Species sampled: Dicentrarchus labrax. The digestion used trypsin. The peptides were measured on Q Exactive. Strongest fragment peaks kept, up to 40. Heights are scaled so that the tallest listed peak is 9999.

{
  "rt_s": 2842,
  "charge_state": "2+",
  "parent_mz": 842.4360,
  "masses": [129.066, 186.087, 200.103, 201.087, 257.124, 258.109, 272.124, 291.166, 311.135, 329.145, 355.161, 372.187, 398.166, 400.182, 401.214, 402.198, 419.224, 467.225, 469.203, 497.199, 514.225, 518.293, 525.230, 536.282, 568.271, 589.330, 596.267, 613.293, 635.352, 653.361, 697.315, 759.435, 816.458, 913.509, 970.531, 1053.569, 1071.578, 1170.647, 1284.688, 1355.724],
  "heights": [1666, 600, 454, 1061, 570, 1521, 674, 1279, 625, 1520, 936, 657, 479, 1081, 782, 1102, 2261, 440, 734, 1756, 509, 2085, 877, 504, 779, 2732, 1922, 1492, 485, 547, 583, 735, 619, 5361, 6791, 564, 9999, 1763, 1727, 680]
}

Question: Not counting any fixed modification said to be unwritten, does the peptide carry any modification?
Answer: No modification to report.

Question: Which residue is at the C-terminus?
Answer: K, that is, lysine.

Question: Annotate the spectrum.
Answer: 291.166 y3+, 419.224 y4+, 518.293 y5+, 589.330 y6+, 759.435 y8+, 816.458 y9+, 913.509 y10+, 970.531 y11+, 1071.578 y12+, 1170.647 y13+, 1284.688 y14+, 1355.724 y15+, 129.066 b2+, 258.109 b3+, 329.145 b4+, 400.182 b5+, 514.225 b6+, 613.293 b7+, 401.214 y4-H2O+, 402.198 y4-NH3+, 1053.569 y12-H2O+, 311.135 b4-H2O+, 497.199 b6-NH3+, 596.267 b7-NH3+, 697.315 b8-NH3+, 372.187 a5+, 186.087 int(AN), 201.087 int(AE), 257.124 int(AAN), 272.124 int(AEA)

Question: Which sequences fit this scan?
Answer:
1) GAEAANVTGPGGIAVQGSK 0.99

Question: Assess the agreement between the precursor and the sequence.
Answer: The theoretical value, m/z 842.4367, yields a relative error of -0.8 ppm.

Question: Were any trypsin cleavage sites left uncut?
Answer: No.